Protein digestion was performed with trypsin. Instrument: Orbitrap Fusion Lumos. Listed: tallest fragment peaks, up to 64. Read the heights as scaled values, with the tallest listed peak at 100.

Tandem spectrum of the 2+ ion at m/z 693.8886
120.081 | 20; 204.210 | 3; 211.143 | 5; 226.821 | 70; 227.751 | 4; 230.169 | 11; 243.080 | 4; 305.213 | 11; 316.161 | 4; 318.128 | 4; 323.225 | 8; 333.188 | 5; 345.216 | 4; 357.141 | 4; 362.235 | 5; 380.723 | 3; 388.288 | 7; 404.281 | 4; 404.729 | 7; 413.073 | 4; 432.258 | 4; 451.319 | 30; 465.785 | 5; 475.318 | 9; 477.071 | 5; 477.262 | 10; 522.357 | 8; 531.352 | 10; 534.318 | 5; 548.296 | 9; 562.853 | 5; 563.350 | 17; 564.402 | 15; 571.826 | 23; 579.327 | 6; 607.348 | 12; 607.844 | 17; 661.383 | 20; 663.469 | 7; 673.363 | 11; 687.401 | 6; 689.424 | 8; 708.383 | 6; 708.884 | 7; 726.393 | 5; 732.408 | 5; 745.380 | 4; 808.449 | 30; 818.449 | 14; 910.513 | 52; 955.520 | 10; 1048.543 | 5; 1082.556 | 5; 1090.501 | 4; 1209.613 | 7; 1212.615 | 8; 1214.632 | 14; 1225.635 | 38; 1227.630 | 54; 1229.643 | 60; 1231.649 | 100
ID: [+304.2071]-GDAIFFVTGR
Posterior probability: 99%
Modified residues: a TMTpro tag on the N-terminus; Chemical formula: C58[13C]7H100N14[15N]2O17; Calculated monoisotopic mass: 1385.7628 Da; Precursor error: -0.1 ppm; Share of listed intensity explained: 23%; Cleavages seen: 7 of 9; Precursor neutral mass: 1385.763 Da; Stretches of unproven order: T8-R10
Interpreted peaks: 120.08 is imm(F), 305.21 is whole tag, 316.16 is y3-17, 333.19 is y3, 362.24 is b1, 432.26 is y4, 477.26 is b2, 548.30 is b3, 579.33 is y5, 661.38 is b4, 708.38 is y6-18, 726.39 is y6, 808.45 is b5, 910.51 is y8, 955.52 is b6